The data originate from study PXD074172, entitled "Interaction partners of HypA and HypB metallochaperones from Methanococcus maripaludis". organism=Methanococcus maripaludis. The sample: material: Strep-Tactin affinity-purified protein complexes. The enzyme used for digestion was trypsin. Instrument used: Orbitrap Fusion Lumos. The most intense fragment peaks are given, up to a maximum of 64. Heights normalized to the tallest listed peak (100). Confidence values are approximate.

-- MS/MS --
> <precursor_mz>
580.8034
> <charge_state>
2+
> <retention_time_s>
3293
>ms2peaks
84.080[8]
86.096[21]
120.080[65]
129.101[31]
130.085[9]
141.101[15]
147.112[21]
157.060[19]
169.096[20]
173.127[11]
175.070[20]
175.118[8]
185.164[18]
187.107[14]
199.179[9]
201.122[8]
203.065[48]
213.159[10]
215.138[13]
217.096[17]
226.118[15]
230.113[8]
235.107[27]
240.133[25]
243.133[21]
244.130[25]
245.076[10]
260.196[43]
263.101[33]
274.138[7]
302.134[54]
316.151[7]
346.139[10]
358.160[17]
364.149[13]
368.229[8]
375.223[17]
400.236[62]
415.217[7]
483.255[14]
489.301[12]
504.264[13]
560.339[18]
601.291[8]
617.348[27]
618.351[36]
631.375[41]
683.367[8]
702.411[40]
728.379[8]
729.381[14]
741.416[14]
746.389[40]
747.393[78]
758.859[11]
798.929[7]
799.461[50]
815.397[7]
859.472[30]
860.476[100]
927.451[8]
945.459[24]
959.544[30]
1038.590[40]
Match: SDVLELEDLK
Probability: 50%
Could also be: SDVLEIEDLK (prob. 50%)
Observed mass: 1159.592 Da
Ion assignments, assuming the first: 84.080 Imm-K-NH3, 86.096 Imm-L/I, 129.101 y1-H2O, 130.085 y1-NH3, 147.112 y1, 175.070 a2, 203.065 b2, 260.196 y2, 274.138 a3, 302.134 b3, 358.160 internal LED, 375.223 y3, 415.217 b4, 504.264 y4, 617.348 y5, 728.379 y6-H2O, 746.389 y6, 859.472 y7